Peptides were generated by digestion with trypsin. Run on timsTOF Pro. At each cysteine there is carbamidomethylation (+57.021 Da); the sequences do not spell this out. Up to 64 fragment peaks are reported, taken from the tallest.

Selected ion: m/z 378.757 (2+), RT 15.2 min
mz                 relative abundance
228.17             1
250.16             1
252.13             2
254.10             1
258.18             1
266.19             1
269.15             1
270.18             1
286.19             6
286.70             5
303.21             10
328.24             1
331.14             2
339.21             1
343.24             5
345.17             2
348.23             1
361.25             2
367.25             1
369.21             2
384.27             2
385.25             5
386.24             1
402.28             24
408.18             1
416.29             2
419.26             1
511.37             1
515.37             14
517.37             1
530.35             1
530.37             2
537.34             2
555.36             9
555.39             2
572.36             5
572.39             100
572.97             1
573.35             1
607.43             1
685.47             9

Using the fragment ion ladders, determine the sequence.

Neutral precursor mass: 755.499 Da, from m/z 378.757 at charge 2+.

Stepping through the y ions from the C-terminus, beginning from water plus a proton (19.018):
y2 303.21: +284.19 = possibly K + R
y3 402.28: +99.07 = V
y4 515.37: +113.09 = L/I
y5 572.39: +57.02 = G
y6 685.47: +113.08 = L/I
End of the y ladder to MH+: 71.04 = A

The steps fix ALGLV(284.19 Da), where a mass stands for residues that they leave open. L stands for leucine or isoleucine, which have the same mass.

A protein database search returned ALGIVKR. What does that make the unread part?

284.19: KR, 284.196 by calculation
Whole peptide: calculated 755.502 Da, measured 755.499.

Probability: 99%
Peak annotations:
258.18,y4^2
286.19,y2-NH3
286.70,y5^2
303.21,y2
343.24,y6^2
384.27,y3-H2O
385.25,y3-NH3
402.28,y3
515.37,y4
555.36,y5-NH3
572.39,y5
685.47,y6